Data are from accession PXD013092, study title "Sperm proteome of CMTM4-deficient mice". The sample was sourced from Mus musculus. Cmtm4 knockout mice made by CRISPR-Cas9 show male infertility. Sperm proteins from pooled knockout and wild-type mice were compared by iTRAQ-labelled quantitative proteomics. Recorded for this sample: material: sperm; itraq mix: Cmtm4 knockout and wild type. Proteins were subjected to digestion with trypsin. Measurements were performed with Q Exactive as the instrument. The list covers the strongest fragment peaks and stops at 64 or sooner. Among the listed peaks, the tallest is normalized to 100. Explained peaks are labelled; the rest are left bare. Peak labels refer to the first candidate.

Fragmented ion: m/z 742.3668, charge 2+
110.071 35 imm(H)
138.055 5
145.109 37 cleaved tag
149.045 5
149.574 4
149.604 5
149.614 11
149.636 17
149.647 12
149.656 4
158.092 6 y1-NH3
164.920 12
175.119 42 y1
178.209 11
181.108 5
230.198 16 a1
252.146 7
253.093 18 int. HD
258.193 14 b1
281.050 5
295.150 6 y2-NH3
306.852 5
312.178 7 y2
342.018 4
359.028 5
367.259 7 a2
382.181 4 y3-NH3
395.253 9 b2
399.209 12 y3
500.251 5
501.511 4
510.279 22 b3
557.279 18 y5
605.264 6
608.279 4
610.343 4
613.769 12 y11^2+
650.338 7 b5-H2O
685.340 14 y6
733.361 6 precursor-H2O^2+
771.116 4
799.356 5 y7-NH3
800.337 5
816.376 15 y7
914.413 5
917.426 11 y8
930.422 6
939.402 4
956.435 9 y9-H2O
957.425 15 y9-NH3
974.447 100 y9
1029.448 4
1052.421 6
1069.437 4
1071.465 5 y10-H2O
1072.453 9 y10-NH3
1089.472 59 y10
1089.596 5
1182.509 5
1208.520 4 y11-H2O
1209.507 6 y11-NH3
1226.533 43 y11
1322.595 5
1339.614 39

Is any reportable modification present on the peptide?
Yes, as follows: an iTRAQ 4-plex tag on the N-terminus.

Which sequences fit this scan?
[+144.1021]-LHDGTMQGTSHR
Reliability: 0.90
Close rivals: none in contention

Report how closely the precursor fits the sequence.
Error +4.8 ppm vs. calculated m/z 742.3632.